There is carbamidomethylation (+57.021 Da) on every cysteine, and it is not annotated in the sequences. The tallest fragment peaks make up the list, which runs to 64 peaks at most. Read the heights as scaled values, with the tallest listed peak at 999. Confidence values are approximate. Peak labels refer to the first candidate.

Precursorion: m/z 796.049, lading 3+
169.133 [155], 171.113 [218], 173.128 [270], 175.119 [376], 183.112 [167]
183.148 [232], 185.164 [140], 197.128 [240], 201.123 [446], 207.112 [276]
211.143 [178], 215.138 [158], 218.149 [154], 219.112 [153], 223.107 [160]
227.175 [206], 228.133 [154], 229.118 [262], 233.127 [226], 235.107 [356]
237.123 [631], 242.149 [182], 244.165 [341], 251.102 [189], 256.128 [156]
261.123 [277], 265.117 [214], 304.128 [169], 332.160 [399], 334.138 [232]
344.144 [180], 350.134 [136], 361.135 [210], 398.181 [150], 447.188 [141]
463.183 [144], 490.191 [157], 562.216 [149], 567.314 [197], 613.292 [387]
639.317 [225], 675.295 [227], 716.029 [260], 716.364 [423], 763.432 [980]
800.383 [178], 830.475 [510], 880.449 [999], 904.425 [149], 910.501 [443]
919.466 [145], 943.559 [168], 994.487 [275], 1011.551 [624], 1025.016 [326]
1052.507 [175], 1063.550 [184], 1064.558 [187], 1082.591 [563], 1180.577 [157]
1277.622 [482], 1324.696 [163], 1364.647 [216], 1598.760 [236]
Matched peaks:
| m/z | ion |
|---|---|
| 218.149 | y2 +AK |
| 613.292 | y5 +HEE |
| 880.449 | y8 +PAV |
| 994.487 | y9 +N |
| 1180.577 | y10 +W |
| 1277.622 | y11 +P |
| 639.317 | y11^2 |
| 1364.647 | y12 +S |
| 1598.760 | y14 +SF |
| 229.118 | b2 +ID |
| 344.144 | b3 +D |
| 675.295 | b6 +PYA |
| 201.123 | a2 |
| 332.160 | int PYA |
| 398.181 | int PWN |
| 447.188 | int DPYA |
First choice: IDDPYAISFSPWNPAVHEEAK
Match confidence: very strong
Chemical formula: C110H156N26O34; Calculated mass: 2385.1277 Da; Matched intensity: 28%; Bond coverage: 11 of 20; Source protein: Akt interacting protein (AKTIP, A0A671WE61); Organism: Sparus aurata; Order not shown by the fragments: I1-D2, P4-A6, S8-F9, P14-V16, H17-E19, A20-K21
Looks chimeric with: ASSDFATFPVSSFVK, 2+, precursor 795.40. Ions: b4 361.135, y5 567.314, y7 763.432, y8 910.501, y9 1011.551, y10 1082.591

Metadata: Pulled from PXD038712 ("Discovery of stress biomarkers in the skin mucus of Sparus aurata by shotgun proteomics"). The material is from Sparus aurata. The sample: material: skin mucus; treatment: hypoxia. Digestion of the proteins employed trypsin. Mass spectrometer used: Q Exactive.